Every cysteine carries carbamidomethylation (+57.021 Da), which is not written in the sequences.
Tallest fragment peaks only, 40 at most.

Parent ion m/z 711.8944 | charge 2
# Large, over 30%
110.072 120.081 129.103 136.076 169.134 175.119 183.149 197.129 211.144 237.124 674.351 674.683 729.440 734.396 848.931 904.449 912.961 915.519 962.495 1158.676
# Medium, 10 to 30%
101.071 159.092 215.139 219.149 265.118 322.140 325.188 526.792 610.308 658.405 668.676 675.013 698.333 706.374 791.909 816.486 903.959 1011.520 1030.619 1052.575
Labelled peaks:
| m/z | ion |
|---|---|
| 816.486 | y(7) |
| 1030.619 | y(9) +TL |
| 1158.676 | y(11) +GA |
| 265.118 | b(2) +TY |
| 322.140 | b(3) +G |
| 129.103 | y(1)-H2O |
| 237.124 | a(2) |
| 101.071 | immonium Q |
| 136.076 | immonium Y |
First choice: TYGATLDLVTLQK 90%
Matched intensity: 21%
Cleavages seen: 4 of 12
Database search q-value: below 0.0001
Order not fixed by the main ion series: T1-Y2, T5-L6, D7-K13

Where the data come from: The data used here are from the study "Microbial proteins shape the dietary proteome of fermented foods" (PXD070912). Metaproteomic survey of 17 fermented foods, each analysed in triplicate, to measure how much microbial protein contributes to the food proteome. This subset holds three tempeh runs. The sample: material: tempeh; extract: SDS lysate, S-Trap tryptic peptides. The proteins had been digested by trypsin. Instrument: Orbitrap Exploris 480; fragmentation: HCD.